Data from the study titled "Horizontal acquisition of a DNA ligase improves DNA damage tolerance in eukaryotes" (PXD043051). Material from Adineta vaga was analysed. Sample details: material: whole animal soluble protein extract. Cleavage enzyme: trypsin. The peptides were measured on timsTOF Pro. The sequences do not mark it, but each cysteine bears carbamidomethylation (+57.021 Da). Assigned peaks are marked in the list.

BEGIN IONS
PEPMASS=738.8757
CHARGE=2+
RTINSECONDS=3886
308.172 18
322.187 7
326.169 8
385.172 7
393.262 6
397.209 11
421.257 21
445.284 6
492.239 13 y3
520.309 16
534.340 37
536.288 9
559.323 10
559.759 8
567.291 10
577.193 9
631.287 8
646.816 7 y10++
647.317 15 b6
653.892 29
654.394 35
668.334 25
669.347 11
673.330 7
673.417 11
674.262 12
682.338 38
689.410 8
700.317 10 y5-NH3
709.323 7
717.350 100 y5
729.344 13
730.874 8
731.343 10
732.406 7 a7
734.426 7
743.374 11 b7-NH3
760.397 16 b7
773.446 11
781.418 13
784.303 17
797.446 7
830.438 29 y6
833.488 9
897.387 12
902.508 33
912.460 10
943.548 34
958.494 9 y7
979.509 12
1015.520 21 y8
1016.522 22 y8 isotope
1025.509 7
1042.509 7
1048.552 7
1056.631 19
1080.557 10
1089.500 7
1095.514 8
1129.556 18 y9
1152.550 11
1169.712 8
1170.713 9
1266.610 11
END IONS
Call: ALYNGQLPQMWR
ID confidence: very strong
Modifications: none | Elemental formula: C67H101N19O17S | Theoretical neutral mass: 1475.7344 Da | Mass error: +1.7 ppm | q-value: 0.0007 | Observed mass: 1475.737 Da | Stretches of unproven order: A1-L2, P8-Q9, M10-R12
Probable second peptide in the scan: VAHLLGIEAAELIK [z=2] - b3 = 308.172 | b4 = 421.257 | b5 = 534.340 | y7 = 773.446 | b8 = 833.488 | y9 = 943.548 | y10 = 1056.631 | y11 = 1169.712